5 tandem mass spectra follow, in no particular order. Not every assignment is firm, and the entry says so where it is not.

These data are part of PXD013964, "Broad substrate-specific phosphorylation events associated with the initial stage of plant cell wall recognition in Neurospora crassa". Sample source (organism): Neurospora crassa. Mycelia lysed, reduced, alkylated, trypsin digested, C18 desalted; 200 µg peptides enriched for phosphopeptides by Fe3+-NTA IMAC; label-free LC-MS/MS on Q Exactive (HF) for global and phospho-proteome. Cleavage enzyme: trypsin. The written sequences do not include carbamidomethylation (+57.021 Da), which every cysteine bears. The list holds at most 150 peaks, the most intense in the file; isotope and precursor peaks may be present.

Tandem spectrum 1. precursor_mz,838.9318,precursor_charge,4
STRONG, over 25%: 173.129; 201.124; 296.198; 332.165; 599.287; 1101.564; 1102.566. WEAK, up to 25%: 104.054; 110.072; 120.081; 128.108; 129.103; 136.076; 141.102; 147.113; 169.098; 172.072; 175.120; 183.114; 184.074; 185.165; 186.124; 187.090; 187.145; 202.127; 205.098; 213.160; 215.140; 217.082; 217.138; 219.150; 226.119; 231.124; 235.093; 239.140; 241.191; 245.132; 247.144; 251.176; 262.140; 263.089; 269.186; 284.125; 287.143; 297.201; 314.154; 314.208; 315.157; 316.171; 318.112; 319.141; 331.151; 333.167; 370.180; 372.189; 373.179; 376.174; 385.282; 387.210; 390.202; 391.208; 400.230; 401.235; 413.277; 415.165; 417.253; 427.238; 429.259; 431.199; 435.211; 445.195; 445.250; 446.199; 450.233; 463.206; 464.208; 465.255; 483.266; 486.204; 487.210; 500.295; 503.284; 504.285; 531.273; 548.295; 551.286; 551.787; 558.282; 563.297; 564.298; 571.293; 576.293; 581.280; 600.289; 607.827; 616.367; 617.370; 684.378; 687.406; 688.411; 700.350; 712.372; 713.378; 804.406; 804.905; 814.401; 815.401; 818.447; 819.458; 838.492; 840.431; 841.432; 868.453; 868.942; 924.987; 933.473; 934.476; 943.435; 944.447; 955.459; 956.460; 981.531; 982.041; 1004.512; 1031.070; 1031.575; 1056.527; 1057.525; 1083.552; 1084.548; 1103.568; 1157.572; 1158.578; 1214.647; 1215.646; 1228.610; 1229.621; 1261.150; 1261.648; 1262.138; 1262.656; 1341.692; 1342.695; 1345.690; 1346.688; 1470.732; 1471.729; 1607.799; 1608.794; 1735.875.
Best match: VTLVFGN[Deamidated]VSEEDVLLKHELATIENHYPQR at M+1
Chance of being right: 0.65
Other candidates: VTLVFGNVSEEDVLLKHELATIENHYPQR at M+2 - 0.20
Protein: NADH-cytochrome b5 reductase 2 (mcr-1, Q7SFY2) | Position in protein: 233-261 | Species: Neurospora crassa
Peak labels (best match): 201.124 = b2, 296.198 = b3-H2O, 173.129 = a2, 400.230 = y3, 120.081 = imm(F), 314.208 = b3, 183.114 = b2-H2O, 445.195 = VSEE internal, 1261.648 = y21²⁺ M+1, 563.297 = y4, 943.435 = y7, 1261.150 = y21²⁺, 1157.572 = y9, 297.201 = b3-H2O M+1, 1228.610 = y10, 814.401 = y6, 175.120 = y1, 110.072 = imm(H), 1607.799 = y13, 1341.692 = y11, 804.406 = y13²⁺, 385.282 = a4, 1470.732 = y12, 401.235 = y3 M+1, 1158.578 = y9 M+1, 202.127 = b2 M+1, 1608.794 = y13 M+1, 1342.695 = y11 M+1, 804.905 = y13²⁺ M+1, 417.253 = LVFG internal, 1056.527 = y8, 700.350 = y5, 446.199 = VSEE internal M+1, 1229.621 = y10 M+1, 981.531 = y16²⁺, 1031.070 = y17²⁺, 1471.729 = y12 M+1, 982.041 = y16²⁺ M+1, 413.277 = b4, 868.453 = y14²⁺, 1057.525 = y8 M+1, 1031.575 = y17²⁺ M+1, 815.401 = y6 M+1, 924.987 = y15²⁺, 564.298 = y4 M+1, 136.076 = imm(Y), 1735.875 = y14

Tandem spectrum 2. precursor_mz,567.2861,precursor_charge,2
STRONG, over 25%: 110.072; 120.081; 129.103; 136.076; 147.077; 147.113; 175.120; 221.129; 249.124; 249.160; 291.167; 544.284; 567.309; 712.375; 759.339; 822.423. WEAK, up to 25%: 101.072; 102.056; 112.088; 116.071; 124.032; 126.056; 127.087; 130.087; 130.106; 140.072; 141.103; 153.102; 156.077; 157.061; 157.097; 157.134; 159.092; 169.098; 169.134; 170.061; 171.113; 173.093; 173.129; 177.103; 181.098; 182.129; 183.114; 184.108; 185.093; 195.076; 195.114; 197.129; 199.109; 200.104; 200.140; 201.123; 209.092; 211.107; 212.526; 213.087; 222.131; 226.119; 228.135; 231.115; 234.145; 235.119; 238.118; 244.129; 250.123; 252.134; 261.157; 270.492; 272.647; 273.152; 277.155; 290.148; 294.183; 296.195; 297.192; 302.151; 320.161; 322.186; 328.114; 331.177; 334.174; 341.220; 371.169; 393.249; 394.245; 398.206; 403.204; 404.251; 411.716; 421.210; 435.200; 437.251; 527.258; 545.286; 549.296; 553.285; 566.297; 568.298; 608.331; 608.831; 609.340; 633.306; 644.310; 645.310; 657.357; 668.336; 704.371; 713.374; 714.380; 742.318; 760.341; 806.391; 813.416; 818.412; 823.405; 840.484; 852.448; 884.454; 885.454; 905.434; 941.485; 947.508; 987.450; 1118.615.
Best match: TFATPAPGASGR at M+1
Chance of being right: 0.40
Other candidates: none
Peak labels: 712.375 = y8, 221.129 = a2, 249.124 = b2, 175.120 = y1, 544.284 = y6, 120.081 = imm(F), 272.647 = y6²⁺, 713.374 = y8 M+1, 884.454 = y10, 320.161 = b3, 226.119 = APG internal, 885.454 = y10 M+1, 813.416 = y9, 222.131 = a2 M+1, 527.258 = y6-NH3, 112.088 = imm(R-NH3), 421.210 = b4, 545.286 = y6 M+1, 668.336 = b7-H2O, 302.151 = b3-H2O, 231.115 = b2-H2O, 403.204 = b4-H2O, 398.206 = y9-H2O²⁺, 714.380 = y8 M+2

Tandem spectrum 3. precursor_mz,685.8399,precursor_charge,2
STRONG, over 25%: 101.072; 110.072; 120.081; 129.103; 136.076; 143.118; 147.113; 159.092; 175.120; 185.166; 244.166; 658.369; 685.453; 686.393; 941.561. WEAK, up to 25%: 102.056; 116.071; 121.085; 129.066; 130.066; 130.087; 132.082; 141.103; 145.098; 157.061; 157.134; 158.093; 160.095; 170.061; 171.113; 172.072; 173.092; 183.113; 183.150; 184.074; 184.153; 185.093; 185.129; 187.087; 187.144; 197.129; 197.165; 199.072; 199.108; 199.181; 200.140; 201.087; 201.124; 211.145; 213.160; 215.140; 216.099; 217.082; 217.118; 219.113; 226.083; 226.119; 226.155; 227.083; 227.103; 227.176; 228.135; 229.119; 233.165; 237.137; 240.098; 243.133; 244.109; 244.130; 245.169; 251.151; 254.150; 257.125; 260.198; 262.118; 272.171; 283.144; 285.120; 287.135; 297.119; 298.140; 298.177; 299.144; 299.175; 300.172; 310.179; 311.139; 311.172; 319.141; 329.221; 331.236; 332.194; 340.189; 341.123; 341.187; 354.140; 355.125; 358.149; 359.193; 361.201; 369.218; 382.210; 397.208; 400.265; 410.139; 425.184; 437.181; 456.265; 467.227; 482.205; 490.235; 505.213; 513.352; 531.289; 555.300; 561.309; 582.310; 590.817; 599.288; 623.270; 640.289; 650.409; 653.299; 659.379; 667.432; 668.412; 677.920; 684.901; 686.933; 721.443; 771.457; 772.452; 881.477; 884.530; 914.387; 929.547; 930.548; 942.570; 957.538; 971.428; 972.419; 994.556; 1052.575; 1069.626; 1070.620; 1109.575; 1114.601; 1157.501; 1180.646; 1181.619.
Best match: VLWGNFYMDPK at M+1
Chance of being right: 0.98
Other candidates: none
Molecular formula: C66H92N14O16S | Calculated monoisotopic mass: 1368.6536 Da | Protein: Ribosome assembly protein 1 (NCU06278, U9W4P8) | Position in protein: 283-293 | Species: Neurospora crassa
Peak labels: 159.092 = imm(W), 244.166 = y2, 120.081 = imm(F), 185.166 = a2, 129.103 = y1-H2O, 147.113 = y1, 136.076 = imm(Y), 130.087 = y1-NH3, 226.155 = y2-H2O, 245.169 = y2 M+1, 213.160 = b2, 971.428 = y8, 358.149 = WGN internal, 319.141 = GNF internal, 121.085 = imm(F) M+1, 160.095 = imm(W) M+1, 653.299 = y5, 425.184 = NFY internal, 359.193 = y3, 490.235 = y4, 482.205 = GNFY internal, 1157.501 = y9, 410.139 = YMD internal, 456.265 = b4

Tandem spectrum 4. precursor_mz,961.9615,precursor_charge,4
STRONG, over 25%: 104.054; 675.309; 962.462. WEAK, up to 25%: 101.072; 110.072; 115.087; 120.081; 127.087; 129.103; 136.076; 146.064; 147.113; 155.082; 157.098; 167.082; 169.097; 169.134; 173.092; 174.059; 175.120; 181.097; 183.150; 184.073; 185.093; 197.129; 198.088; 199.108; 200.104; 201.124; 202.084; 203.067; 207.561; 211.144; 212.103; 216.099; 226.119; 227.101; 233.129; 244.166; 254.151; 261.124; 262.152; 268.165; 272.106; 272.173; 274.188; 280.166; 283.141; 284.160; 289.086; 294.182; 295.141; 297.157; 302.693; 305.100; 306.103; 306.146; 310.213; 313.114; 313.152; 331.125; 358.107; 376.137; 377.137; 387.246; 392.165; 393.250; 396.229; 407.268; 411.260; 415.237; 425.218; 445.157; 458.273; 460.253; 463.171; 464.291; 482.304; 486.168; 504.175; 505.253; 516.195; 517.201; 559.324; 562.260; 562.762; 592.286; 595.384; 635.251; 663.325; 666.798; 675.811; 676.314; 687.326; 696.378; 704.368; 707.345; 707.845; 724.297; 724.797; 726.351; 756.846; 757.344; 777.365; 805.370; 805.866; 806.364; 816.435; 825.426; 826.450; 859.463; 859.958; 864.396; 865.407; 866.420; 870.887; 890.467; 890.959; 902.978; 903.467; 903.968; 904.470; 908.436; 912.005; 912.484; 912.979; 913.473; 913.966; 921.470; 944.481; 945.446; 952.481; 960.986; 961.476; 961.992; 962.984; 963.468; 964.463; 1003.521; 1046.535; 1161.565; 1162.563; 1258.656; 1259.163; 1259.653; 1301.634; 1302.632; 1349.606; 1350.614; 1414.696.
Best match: GPLFGPSGINTSNNGAFSPSQSTLLAS[Phospho]PTVSNASGWSR at M+1
Chance of being right: 0.70
Other candidates: GPLFGPSGINTSNNGAFS[Phospho]PSQSTLLASPTVSNASGWSR at M+1 - 0.05
Peak labels (best match): 175.120 = y1, 120.081 = imm(F), 864.396 = y8, 155.082 = b2, 865.407 = y8 M+1, 101.072 = imm(Q), 268.165 = b3, 1349.606 = y26-H2O²⁺, 1301.634 = y13-H3PO4, 592.286 = y5, 1161.565 = y11, 777.365 = y7, 1302.632 = y13-H3PO4 M+1, 663.325 = y6, 756.846 = y14²⁺, 262.152 = y2, 826.450 = b9, 757.344 = y14²⁺ M+1, 505.253 = y4, 415.237 = b4, 945.446 = y9-H2O, 127.087 = a2, 1162.563 = y11 M+1, 1414.696 = y14-H3PO4

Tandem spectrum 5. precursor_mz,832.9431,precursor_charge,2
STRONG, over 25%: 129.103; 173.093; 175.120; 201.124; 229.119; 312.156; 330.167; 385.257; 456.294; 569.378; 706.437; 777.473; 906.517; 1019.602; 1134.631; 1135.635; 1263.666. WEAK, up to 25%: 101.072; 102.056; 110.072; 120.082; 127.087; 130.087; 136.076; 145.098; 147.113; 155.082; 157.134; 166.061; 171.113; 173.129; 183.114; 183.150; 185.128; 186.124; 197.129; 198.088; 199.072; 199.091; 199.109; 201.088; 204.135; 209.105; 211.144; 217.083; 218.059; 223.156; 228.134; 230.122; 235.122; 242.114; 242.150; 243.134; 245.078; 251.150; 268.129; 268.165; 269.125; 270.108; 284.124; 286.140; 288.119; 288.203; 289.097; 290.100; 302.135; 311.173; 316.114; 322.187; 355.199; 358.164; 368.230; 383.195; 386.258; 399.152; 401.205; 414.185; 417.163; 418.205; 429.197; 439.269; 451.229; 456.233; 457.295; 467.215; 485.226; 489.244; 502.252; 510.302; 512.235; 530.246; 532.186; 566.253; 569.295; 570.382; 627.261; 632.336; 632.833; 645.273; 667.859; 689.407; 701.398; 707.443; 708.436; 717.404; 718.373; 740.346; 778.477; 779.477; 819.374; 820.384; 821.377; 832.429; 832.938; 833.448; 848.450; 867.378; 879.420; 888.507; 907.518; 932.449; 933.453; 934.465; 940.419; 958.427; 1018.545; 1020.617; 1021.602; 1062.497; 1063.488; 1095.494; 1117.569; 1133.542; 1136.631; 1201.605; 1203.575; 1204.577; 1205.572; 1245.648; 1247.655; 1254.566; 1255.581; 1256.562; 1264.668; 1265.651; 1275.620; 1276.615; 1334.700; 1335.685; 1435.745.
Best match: LDTAEDLEAHIAPLR at M+1
Chance of being right: 0.99
Other candidates: none
Molecular formula: C72H118N20O25 | Calculated monoisotopic mass: 1662.8577 Da | Protein: Ran GTPase activating protein 1 (NCU03207, Q7SGW2) | Position in protein: 17-31 | Species: Neurospora crassa
Peak labels: 456.294 = y4, 175.120 = y1, 777.473 = y7, 706.437 = y6, 229.119 = b2, 906.517 = y8, 385.257 = y3, 569.378 = y5, 1019.602 = y9, 1134.631 = y10, 1263.666 = y11, 330.167 = b3, 312.156 = b3-H2O, 201.124 = a2, 173.093 = TA internal, 1135.635 = y10 M+1, 778.477 = y7 M+1, 707.443 = y6 M+1, 110.072 = imm(H), 907.518 = y8 M+1, 1264.668 = y11 M+1, 316.114 = AED internal, 383.195 = b4-H2O, 417.163 = DTAE internal, 270.108 = DTA-H2O internal, 145.098 = TA-CO internal, 457.295 = y4 M+1, 1334.700 = y12, 368.230 = y3-NH3, 217.083 = DT internal, 1095.494 = b10, 570.382 = y5 M+1, 530.246 = b5, 201.088 = AE internal, 386.258 = y3 M+1, 322.187 = AHI internal, 199.072 = DT-H2O internal, 888.507 = y8-H2O, 288.119 = DTA internal, 645.273 = b6, 302.135 = TAE internal, 1136.631 = y10 M+2, 245.078 = ED internal, 451.229 = LEAH internal, 512.235 = b5-H2O, 627.261 = b6-H2O, 439.269 = y4-NH3, 183.150 = PL-CO internal, 1435.745 = y13, 251.150 = HI internal, 632.336 = y11²⁺, 1245.648 = y11-H2O, 209.105 = AH internal, 429.197 = AEDL internal, 223.156 = HI-CO internal, 243.134 = LE internal, 157.134 = IA-CO internal, 510.302 = y9²⁺, 689.407 = y6-NH3, 740.346 = b7-H2O, 284.124 = TAE-H2O internal, 502.252 = a5, 358.164 = EDL internal, 155.082 = TA-H2O internal, 211.144 = PL internal, 940.419 = b9-H2O, 230.122 = b2 M+1, 401.205 = b4, 779.477 = y7 M+2, 667.859 = y12²⁺, 632.833 = y11²⁺ M+1, 288.203 = y2, 102.056 = imm(E), 185.128 = IA internal